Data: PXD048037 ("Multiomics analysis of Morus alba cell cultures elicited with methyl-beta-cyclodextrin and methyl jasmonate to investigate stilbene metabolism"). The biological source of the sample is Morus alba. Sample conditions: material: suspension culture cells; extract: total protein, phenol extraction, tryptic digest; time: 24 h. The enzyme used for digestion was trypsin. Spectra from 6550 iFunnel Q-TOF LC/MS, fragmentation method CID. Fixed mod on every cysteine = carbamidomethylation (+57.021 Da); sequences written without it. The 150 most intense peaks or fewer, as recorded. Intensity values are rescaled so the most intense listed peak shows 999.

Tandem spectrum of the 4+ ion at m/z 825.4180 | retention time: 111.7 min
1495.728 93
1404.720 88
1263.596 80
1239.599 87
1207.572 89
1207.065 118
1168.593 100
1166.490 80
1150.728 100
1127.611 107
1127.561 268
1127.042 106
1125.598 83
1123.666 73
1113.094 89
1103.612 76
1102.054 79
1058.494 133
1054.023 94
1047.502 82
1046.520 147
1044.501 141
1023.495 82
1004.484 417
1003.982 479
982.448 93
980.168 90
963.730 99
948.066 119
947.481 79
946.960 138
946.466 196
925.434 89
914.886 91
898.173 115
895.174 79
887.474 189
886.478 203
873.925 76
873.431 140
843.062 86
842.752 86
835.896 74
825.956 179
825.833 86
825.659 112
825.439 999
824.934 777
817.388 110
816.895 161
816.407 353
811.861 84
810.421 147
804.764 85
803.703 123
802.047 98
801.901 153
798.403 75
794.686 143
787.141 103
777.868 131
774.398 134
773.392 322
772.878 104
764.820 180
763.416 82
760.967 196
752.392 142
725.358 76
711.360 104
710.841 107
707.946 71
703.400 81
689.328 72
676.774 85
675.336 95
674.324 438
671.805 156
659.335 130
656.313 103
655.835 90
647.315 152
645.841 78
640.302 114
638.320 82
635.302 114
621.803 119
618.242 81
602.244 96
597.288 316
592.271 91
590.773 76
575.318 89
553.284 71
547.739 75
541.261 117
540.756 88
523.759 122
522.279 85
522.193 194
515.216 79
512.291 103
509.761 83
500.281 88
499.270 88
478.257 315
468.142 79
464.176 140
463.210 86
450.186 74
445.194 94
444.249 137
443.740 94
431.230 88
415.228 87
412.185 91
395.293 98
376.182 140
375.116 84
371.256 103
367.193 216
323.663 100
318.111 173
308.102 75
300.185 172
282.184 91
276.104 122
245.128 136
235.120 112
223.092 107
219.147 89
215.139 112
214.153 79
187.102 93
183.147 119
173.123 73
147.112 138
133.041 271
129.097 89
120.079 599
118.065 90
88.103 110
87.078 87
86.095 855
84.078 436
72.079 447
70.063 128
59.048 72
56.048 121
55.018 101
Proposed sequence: HPGGDPLVLCFVDFLSPAHAATAMDALQGYK, good
Modifications: only the fixed ones | Molecular formula: C149H224N38O43S2 | Theoretical neutral mass: 3297.5951 Da | Bond coverage: 15 of 30 | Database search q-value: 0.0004 | Protein match: RRM domain-containing protein (L484_011845, W9S9U8) | Residues: 178-208 | Measured neutral mass: 3297.643 Da | Residues whose order the peaks leave open: H1-P2, G3-L7, P17-H19, A20-A23, M24-Q28, G29-Y30
Labelled peaks: 147.11 y1 +K; 367.19 y3 +GY; 925.43 y8; 1239.60 y12; 772.88 y15^2 +PAH; 816.41 y16^2 +S; 946.47 y18^2 +FL; 1003.98 y19^2 +D; 1127.04 y21^2 +FV; 1207.07 y22^2 +C; 1263.60 y23^2 +L; 842.75 y23^3; 235.12 b2 +HP; 118.07 b2^2; 674.32 b7; 773.39 b8 +V; 886.48 b9 +L; 443.74 b9^2; 1046.52 b10 +C; 523.76 b10^2; 597.29 b11^2 +F; 777.87 b14^2 +VDF; 540.76 y10-NH3^2; 1044.50 y20-H2O^2; 1495.73 y28-NH3^2; 656.31 b7-H2O; 318.11 int(AMD); 376.18 int(DFL); 70.06 immonium P; 72.08 immonium V; 86.10 immonium L/I; 120.08 immonium F; 133.04 immonium C(cam); 541.26 y10-NH3^2 M+1; 774.40 b8 M+1; 887.47 b9 M+1; 946.96 y18^2 M+1; 1004.48 y19^2 M+1; 1207.57 y22^2 M+1